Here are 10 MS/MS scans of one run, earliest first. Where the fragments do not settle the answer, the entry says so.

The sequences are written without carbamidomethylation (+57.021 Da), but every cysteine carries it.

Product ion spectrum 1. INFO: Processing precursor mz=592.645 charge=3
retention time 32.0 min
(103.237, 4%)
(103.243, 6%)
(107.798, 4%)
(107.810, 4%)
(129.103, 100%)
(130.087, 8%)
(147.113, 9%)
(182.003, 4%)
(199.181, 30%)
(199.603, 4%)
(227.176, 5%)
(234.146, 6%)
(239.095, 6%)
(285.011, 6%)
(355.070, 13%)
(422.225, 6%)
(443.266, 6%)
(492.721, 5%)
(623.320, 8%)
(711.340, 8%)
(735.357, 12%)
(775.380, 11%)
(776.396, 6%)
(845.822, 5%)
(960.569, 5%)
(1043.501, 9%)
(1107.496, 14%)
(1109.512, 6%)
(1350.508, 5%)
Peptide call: ILKGEKPGAM(ox)PSETSSK (90%)
Explained peaks: 129.103 (y1-H2O), 130.087 (y1-NH3), 147.113 (y1), 199.181 (a2), 227.176 (b2), 234.146 (y2), 422.225 (y4), 443.266 (internal KGEK), 711.340 (y14++), 735.357 (y7), 775.380 (y15++), 1043.501 (y11-CH4SO), 1107.496 (y11)

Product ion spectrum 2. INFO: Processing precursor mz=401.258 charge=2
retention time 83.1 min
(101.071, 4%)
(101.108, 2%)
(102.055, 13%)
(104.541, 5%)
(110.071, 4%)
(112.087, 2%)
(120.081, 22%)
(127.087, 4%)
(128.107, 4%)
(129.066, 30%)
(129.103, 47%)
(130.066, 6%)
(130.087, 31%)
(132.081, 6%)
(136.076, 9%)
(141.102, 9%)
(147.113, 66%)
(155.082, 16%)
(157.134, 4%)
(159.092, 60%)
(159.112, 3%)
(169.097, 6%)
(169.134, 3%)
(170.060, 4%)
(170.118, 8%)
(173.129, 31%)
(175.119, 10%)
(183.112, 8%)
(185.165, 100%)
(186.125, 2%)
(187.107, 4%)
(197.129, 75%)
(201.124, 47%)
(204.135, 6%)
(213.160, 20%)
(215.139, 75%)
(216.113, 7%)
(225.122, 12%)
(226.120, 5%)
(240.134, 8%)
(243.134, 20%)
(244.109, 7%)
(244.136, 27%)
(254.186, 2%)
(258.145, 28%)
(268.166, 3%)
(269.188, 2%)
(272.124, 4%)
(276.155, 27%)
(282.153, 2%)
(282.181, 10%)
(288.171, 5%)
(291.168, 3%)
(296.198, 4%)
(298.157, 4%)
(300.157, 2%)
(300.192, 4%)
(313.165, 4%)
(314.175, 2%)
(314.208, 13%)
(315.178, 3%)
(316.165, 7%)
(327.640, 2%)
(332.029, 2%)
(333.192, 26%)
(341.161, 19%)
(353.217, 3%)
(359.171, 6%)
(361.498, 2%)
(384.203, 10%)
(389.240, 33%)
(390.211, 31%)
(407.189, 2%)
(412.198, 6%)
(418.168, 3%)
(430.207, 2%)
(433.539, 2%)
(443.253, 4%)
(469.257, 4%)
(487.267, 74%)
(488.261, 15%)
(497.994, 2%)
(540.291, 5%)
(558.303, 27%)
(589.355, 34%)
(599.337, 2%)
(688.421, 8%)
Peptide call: LVTVLEK (99%)
Explained peaks: 101.108 (imm. K), 102.055 (imm. E), 129.103 (y1-H2O), 130.087 (y1-NH3), 147.113 (y1), 185.165 (a2), 213.160 (b2), 258.145 (y2-H2O), 276.155 (y2), 282.181 (internal VTV-H2O), 296.198 (b3-H2O), 300.192 (internal VTV), 314.208 (b3), 389.240 (y3), 443.253 (internal TVLE), 589.355 (y5), 688.421 (y6)

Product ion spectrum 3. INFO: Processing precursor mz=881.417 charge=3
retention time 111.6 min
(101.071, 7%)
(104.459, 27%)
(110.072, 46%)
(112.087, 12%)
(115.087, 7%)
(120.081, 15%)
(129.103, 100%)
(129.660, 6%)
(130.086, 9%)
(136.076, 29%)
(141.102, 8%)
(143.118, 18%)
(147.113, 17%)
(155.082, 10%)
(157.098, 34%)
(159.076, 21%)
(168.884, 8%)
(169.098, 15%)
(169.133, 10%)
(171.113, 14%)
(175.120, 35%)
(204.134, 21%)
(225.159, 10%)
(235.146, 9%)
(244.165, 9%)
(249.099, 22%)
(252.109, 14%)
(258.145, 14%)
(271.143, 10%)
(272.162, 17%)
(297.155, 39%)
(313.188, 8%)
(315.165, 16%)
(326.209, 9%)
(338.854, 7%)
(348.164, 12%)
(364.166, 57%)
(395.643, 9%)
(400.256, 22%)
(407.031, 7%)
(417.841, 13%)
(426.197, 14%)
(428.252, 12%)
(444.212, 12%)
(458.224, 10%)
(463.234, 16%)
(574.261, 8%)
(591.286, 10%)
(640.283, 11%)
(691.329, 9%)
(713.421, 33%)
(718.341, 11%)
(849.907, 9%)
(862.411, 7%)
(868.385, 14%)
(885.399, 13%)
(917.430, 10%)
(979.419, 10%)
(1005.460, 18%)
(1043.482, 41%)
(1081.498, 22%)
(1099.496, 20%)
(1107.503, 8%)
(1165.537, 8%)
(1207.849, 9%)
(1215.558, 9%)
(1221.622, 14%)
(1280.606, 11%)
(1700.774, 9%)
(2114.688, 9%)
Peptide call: GVTGIEPGYAGGHVEHPTYEQVCGK (90%)
Explained peaks: 101.071 (imm. Q), 110.072 (imm. H), 129.103 (a2), 130.086 (y1-NH3), 136.076 (imm. Y), 143.118 (internal GI-CO), 147.113 (y1), 155.082 (internal PG), 157.098 (b2), 159.076 (internal TG), 171.113 (internal GI), 204.134 (y2), 252.109 (internal GGH), 258.145 (b3), 272.162 (internal TGI), 297.155 (b4-H2O), 315.165 (b4), 364.166 (y3), 400.256 (a5), 428.252 (b5), 463.234 (y4), 574.261 (y5-NH3), 591.286 (y5), 718.341 (internal PTYEQV), 862.411 (y24+++), 1043.482 (y19++), 1081.498 (y9), 1099.496 (y20-NH3++)

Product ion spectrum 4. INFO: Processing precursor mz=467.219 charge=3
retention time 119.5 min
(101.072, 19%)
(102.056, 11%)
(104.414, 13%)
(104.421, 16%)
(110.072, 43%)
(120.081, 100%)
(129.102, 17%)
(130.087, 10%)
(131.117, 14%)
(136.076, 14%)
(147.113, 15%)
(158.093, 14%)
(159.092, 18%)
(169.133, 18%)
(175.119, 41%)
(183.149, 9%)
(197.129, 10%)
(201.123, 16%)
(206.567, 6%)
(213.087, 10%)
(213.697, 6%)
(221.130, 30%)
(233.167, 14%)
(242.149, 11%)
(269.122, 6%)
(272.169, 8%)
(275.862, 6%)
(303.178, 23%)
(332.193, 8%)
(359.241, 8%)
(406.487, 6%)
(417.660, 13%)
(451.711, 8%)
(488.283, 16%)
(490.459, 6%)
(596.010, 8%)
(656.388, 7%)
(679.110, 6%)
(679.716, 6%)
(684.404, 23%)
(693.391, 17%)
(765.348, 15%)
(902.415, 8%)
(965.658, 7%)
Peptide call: VPDWHFEADGAR (90%)
Explained peaks: 102.056 (imm. E), 110.072 (imm. H), 120.081 (imm. F), 158.093 (y1-NH3), 159.092 (imm. W), 169.133 (a2), 175.119 (y1), 197.129 (b2), 213.087 (internal PD), 303.178 (y3), 451.711 (y8++), 765.348 (y7), 902.415 (y8)

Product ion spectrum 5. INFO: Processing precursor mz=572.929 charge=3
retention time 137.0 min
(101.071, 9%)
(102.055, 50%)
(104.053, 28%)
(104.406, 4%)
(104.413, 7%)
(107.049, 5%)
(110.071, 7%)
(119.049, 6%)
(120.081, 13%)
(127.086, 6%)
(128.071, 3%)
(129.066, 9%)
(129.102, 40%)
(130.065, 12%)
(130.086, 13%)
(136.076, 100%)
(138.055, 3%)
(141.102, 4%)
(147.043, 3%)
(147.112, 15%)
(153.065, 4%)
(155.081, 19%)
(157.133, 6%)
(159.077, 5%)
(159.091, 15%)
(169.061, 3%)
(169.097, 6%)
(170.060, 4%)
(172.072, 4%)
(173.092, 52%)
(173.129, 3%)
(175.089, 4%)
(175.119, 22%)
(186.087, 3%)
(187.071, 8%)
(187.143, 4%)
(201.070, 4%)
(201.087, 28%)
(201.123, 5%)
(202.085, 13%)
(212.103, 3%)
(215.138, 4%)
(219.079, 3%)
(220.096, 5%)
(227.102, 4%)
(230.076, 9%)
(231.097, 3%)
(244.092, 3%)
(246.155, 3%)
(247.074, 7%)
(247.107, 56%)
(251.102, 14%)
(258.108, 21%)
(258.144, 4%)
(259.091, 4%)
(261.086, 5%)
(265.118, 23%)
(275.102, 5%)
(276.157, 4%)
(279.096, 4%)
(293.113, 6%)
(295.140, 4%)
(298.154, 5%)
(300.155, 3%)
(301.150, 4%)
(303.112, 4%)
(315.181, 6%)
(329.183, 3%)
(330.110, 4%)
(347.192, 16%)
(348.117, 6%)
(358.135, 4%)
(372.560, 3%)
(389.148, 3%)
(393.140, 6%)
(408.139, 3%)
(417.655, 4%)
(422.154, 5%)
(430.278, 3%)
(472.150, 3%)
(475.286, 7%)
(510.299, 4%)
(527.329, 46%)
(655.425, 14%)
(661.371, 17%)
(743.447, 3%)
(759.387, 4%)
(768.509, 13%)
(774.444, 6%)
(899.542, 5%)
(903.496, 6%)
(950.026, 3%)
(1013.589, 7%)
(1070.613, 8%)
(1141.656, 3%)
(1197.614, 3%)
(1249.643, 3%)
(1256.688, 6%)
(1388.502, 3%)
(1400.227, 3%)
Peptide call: EYNDYEEIWKAEK (99%)
Explained peaks: 102.055 (a1), 129.102 (y1-H2O), 130.086 (y1-NH3), 136.076 (imm. Y), 147.112 (y1), 159.091 (imm. W), 258.144 (y2-H2O), 265.118 (a2), 275.102 (b2-H2O), 276.157 (y2), 293.113 (b2), 329.183 (y3-H2O), 347.192 (y3), 389.148 (b3-H2O), 393.140 (internal YND), 408.139 (internal DYE), 422.154 (internal YEE), 475.286 (y4), 661.371 (y5), 774.444 (y6), 903.496 (y7)
Further peaks fit a co-eluting peptide: AEGAMDAGNMLKPALAR, charge 3, m/z 572.62; its peaks: 175.119 (y1), 201.087 (b2), 246.155 (y2), 258.108 (b3), 430.278 (y4), 527.329 (y5), 655.425 (y6), 768.509 (y7), 899.542 (y8), 1013.589 (y9), 1070.613 (y10), 1141.656 (y11)

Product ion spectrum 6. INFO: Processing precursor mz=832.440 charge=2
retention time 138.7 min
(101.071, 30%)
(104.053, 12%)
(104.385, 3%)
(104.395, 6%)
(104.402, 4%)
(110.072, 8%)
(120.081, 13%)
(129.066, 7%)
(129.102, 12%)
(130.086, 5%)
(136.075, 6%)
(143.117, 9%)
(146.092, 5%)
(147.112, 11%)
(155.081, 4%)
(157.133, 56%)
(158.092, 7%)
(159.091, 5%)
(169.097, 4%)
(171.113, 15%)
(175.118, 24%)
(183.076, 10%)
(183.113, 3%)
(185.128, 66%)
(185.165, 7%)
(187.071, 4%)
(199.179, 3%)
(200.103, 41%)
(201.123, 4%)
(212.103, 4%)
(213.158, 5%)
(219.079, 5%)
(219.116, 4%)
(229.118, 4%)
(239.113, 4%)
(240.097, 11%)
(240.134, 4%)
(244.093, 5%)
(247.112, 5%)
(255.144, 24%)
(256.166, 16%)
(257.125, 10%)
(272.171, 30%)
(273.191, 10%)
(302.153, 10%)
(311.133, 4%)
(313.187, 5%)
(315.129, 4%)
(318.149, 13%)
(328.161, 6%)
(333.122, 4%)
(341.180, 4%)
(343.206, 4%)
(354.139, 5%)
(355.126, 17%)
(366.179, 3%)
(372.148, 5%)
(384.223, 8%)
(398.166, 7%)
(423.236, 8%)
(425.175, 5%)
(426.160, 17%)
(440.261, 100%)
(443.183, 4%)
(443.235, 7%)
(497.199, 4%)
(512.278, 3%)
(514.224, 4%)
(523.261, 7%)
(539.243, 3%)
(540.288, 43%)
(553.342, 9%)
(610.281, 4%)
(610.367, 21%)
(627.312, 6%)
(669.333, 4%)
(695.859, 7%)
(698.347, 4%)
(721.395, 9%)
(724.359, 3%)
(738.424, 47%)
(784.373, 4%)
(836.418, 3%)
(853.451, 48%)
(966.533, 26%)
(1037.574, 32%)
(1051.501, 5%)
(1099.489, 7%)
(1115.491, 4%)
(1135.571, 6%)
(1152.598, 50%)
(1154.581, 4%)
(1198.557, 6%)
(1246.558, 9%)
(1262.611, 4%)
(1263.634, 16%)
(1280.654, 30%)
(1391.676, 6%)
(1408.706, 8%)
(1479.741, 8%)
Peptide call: ALAQQDAIDQGLPAPR (99%)
Explained peaks: 101.071 (imm. Q), 157.133 (a2), 158.092 (y1-NH3), 169.097 (internal PA), 175.118 (y1), 185.128 (b2), 187.071 (internal DA), 200.103 (internal AQ), 201.123 (internal ID-CO), 229.118 (internal ID), 244.093 (internal QD), 255.144 (y2-NH3), 256.166 (b3), 257.125 (internal QQ), 272.171 (y2), 313.187 (internal LAQ), 315.129 (internal QDA), 328.161 (internal AQQ), 343.206 (y3), 372.148 (internal QQD), 384.223 (b4), 423.236 (y4-NH3), 440.261 (y4), 512.278 (b5), 553.342 (y5), 610.281 (b6-NH3), 610.367 (y6), 627.312 (b6), 695.859 (y13-H2O++), 698.347 (b7), 721.395 (y7-NH3), 738.424 (y7), 836.418 (y8-NH3), 853.451 (y8), 966.533 (y9), 1037.574 (y10), 1135.571 (y11-NH3), 1152.598 (y11), 1263.634 (y12-NH3), 1280.654 (y12), 1391.676 (y13-NH3), 1408.706 (y13), 1479.741 (y14)
Further peaks fit a co-eluting peptide: VAM(ox)VFGQMNEPPGNR, charge 2, m/z 831.89; its peaks: 171.113 (b2), 318.149 (b3), 443.235 (y4), 540.288 (y5), 669.333 (y6), 1099.489 (y10), 1246.558 (y11)

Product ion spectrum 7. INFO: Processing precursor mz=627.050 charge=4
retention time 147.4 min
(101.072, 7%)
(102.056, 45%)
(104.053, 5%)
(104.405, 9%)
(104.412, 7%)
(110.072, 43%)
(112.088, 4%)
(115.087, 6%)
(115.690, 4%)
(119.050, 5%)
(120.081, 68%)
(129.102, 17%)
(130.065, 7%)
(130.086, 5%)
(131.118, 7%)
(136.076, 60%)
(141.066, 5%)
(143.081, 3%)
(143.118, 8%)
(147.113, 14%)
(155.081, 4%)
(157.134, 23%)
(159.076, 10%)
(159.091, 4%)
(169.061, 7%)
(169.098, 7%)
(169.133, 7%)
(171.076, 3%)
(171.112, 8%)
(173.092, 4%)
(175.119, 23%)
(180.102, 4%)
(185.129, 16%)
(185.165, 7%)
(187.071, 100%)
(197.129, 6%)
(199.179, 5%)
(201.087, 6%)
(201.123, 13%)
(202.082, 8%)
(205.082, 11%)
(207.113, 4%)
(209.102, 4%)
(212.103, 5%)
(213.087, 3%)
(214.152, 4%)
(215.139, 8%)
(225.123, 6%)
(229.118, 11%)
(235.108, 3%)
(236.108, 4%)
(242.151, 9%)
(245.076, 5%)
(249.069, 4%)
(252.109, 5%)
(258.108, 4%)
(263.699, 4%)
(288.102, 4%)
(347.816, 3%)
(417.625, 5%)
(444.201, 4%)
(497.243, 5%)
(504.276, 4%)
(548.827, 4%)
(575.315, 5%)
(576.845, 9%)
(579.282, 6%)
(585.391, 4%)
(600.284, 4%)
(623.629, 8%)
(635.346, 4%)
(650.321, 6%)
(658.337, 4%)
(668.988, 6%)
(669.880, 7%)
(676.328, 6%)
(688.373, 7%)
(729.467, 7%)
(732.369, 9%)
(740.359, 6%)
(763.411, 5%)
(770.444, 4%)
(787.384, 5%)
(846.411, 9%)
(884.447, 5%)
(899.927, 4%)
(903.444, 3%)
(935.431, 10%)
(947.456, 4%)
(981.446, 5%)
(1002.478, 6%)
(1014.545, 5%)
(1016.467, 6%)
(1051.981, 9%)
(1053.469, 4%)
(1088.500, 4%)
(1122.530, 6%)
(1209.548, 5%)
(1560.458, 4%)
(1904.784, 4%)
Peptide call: FRVEAENFESIHNHSAYAVVEG (90%)
Explained peaks: 102.056 (imm. E), 110.072 (imm. H), 112.088 (imm. R-NH3), 120.081 (imm. F), 136.076 (imm. Y), 187.071 (y2-H2O), 205.082 (y2), 497.243 (b8++), 623.629 (b16+++), 732.369 (b6), 787.384 (b13++), 846.411 (b7), 1016.467 (b17++), 1051.981 (b18++), 1122.530 (b9), 1209.548 (b10)

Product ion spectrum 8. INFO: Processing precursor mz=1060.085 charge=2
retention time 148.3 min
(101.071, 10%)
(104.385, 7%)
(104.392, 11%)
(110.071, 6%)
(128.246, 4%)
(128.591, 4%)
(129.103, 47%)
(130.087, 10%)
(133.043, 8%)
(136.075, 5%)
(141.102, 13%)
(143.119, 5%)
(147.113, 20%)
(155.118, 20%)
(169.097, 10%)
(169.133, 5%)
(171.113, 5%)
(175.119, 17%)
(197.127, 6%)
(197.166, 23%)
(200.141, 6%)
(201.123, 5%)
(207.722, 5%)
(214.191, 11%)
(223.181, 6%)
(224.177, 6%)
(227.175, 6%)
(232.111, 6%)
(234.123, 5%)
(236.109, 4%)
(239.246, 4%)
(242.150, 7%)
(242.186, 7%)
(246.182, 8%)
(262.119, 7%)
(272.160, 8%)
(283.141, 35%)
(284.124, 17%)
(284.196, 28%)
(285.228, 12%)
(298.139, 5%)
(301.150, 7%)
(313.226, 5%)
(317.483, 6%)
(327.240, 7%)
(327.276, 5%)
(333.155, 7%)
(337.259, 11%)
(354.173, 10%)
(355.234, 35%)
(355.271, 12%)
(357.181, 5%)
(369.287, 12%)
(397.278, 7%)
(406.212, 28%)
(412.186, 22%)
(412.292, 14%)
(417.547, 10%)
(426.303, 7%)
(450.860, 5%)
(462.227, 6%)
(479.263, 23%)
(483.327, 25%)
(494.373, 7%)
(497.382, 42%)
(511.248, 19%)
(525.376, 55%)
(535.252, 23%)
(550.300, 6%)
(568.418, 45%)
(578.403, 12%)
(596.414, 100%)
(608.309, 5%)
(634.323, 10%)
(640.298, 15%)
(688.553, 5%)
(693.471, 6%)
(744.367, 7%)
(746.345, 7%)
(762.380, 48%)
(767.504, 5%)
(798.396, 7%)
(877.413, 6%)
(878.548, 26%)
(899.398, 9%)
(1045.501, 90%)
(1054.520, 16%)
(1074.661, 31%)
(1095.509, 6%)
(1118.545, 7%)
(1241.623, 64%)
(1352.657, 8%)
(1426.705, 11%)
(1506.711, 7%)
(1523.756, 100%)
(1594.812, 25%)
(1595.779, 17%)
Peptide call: KLLGIAPGQPVPADQVECVK (99%)
Explained peaks: 101.071 (imm. Q), 129.103 (y1-H2O), 130.087 (y1-NH3), 133.043 (imm. C(cam)), 141.102 (internal AP-CO), 143.119 (internal LG-CO), 147.113 (y1), 169.097 (internal AP), 169.133 (internal PV-CO), 171.113 (internal LG), 197.127 (internal PV), 214.191 (a2), 224.177 (b2-H2O), 227.175 (internal LL), 242.150 (internal GIA), 242.186 (b2), 246.182 (y2), 283.141 (internal PGQ), 284.124 (internal PAD), 284.196 (internal LLG), 327.276 (a3), 337.259 (b3-H2O), 355.234 (internal LGIA), 355.271 (b3), 357.181 (internal QVE), 406.212 (y3), 412.186 (internal PADQ), 412.292 (b4), 479.263 (internal PGQPV), 497.382 (a5), 511.248 (internal PADQV), 525.376 (b5), 535.252 (y4), 568.418 (a6), 578.403 (b6-H2O), 596.414 (b6), 608.309 (internal PVPADQ), 634.323 (y5), 640.298 (internal PADQVE), 693.471 (b7), 744.367 (y6-H2O), 762.380 (y6), 877.413 (y7), 878.548 (b9), 1045.501 (y9), 1074.661 (b11), 1241.623 (y11), 1352.657 (y12-NH3), 1426.705 (y13), 1523.756 (y14)

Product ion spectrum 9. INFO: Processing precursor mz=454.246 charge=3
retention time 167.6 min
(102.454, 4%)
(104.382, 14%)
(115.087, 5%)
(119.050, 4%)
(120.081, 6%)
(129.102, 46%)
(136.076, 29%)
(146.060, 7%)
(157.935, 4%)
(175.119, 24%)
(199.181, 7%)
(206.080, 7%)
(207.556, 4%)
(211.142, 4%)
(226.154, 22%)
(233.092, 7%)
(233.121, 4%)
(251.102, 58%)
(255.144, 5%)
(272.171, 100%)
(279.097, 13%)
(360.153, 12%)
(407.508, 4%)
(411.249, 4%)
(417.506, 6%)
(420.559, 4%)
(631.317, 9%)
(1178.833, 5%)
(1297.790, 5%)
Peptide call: DYLIPKPFDPR (45%); DYIIPKPFDPR (45%)
Leucine and isoleucine cannot be told apart here.
Explained peaks, taking the likeliest candidate: 120.081 (imm. F), 136.076 (imm. Y), 175.119 (y1), 211.142 (internal IP), 226.154 (internal PK), 251.102 (a2), 255.144 (y2-NH3), 272.171 (y2), 279.097 (b2), 360.153 (internal PFD), 631.317 (y5)

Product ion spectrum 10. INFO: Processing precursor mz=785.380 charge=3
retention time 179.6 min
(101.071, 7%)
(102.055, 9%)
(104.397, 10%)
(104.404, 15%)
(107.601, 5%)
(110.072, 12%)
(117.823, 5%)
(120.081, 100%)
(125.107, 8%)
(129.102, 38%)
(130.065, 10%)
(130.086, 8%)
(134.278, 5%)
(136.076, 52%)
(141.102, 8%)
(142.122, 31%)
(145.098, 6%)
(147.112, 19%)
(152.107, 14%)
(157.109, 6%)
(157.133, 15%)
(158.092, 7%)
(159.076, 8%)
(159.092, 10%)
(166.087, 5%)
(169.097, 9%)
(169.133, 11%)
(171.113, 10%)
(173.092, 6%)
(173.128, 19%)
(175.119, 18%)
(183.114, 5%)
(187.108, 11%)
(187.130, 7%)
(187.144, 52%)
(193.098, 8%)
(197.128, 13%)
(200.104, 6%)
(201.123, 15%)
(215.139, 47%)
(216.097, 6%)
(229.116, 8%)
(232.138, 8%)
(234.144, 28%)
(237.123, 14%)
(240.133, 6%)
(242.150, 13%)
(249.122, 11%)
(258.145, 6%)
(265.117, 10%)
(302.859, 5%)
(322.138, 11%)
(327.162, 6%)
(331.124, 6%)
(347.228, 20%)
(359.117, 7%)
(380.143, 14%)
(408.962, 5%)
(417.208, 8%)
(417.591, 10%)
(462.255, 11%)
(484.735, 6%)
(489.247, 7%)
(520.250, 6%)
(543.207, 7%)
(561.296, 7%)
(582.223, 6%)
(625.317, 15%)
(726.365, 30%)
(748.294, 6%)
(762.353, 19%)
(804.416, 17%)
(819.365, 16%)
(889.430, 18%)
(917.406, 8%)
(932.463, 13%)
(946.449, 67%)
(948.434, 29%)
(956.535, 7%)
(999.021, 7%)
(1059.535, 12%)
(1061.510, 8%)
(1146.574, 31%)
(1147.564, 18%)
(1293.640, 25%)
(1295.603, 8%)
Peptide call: LTGGDEKM(ox)NVFSLGYTYDLSK (99%)
Explained peaks: 102.055 (imm. E), 120.081 (imm. F), 129.102 (y1-H2O), 130.086 (y1-NH3), 136.076 (imm. Y), 147.112 (y1), 159.076 (internal TG), 171.113 (internal LG), 173.128 (internal SL-CO), 183.114 (internal SL-H2O), 187.144 (a2), 197.128 (b2-H2O), 201.123 (internal SL), 215.139 (b2), 216.097 (internal TGG), 229.116 (internal DL), 234.144 (y2), 237.123 (internal YT-CO), 240.133 (internal EK-H2O), 258.145 (internal EK), 265.117 (internal YT), 322.138 (internal GYT), 331.124 (internal TGGD), 347.228 (y3), 359.117 (internal GGDE), 380.143 (internal TYD), 462.255 (y4), 489.247 (internal KM(ox)NV), 543.207 (internal YTYD), 625.317 (y5), 726.365 (y6), 889.430 (y7), 946.449 (y8), 1059.535 (y9), 1146.574 (y10), 1293.640 (y11), 1295.603 (b12)

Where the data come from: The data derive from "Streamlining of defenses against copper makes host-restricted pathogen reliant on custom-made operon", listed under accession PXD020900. The sample was sourced from Bordetella bronchiseptica. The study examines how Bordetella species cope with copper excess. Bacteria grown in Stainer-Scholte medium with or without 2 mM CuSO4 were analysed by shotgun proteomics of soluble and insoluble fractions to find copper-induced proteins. Cleavage enzyme: trypsin. These spectra were measured on Q Exactive.